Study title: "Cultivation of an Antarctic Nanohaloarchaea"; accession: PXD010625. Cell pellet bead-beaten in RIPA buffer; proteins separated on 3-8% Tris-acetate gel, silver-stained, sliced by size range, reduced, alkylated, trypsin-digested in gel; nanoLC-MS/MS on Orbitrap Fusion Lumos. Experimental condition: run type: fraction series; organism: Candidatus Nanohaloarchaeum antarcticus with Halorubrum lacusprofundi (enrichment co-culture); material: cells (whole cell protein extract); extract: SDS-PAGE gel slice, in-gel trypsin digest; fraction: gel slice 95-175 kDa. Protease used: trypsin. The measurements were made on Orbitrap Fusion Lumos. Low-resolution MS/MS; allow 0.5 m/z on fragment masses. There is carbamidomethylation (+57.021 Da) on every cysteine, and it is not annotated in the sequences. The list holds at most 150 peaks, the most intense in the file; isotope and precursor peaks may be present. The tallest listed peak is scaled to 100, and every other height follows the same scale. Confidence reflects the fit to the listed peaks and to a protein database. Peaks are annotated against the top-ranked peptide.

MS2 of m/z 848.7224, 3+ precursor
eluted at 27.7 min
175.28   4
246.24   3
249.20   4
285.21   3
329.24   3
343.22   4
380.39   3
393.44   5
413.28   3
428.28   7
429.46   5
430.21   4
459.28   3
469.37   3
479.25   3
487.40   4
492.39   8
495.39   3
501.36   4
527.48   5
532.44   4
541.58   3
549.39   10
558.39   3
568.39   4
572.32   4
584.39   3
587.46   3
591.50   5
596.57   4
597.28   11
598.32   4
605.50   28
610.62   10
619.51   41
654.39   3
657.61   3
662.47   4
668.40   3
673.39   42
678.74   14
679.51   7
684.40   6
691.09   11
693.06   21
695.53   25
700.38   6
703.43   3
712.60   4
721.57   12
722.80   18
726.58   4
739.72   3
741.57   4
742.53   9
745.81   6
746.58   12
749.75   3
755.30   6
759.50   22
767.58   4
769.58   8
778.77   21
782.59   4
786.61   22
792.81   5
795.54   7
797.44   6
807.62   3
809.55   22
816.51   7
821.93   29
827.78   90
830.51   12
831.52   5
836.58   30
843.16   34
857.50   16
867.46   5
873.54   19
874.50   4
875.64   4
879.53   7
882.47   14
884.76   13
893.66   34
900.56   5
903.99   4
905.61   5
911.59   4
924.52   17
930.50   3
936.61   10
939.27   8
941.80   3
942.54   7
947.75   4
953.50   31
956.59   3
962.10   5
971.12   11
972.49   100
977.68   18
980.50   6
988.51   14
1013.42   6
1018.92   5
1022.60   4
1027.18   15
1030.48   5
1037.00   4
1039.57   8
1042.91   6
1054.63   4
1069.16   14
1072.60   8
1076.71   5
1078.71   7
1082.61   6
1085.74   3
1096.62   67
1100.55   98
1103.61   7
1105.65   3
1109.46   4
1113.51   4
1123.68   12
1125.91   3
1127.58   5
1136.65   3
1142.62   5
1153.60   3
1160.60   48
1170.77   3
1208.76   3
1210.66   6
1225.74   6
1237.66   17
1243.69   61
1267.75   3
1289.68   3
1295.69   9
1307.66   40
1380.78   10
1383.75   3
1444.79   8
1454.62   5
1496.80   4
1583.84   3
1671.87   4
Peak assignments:
  972.49 b10
  1100.55 b11
  1160.60 y11
  673.39 b7
  619.51 b12^2+
  1307.66 y12
  843.16 p-H2O^3+
  893.66 b17^2+
  836.58 b16^2+
  759.50 y7
  693.06 b13^2+
  778.77 b15^2+
  873.54 y8
  722.80 y13^2+
  977.68 b19^2+
  1237.66 b12
  857.50 b9
  1027.18 b20^2+
  988.51 y9
  721.57 b14^2+
  936.61 y17^2+
  610.62 b12-H2O^2+
  742.53 y7-NH3
  1072.60 a11
  1444.79 y13
  492.39 y4
  1103.61 y10
  1142.62 y11-H2O
  501.36 b5
  662.47 y6
  1022.60 y19^2+
  343.22 b3
  874.50 y8 isotope
  1671.87 b16
  654.39 y12^2+
  246.24 y2
  558.39 b6
Possible sequences:
  ARDSAGDIADQHFGDDNPAVVM[Oxidation]AR (99%)
Modifications: oxidation on M22
Molecular formula: C104H162N34O39S
Calculated mass: 2543.1459 Da
Cleavages seen: 17 of 23
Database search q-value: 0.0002
Measured neutral mass: 2543.145 Da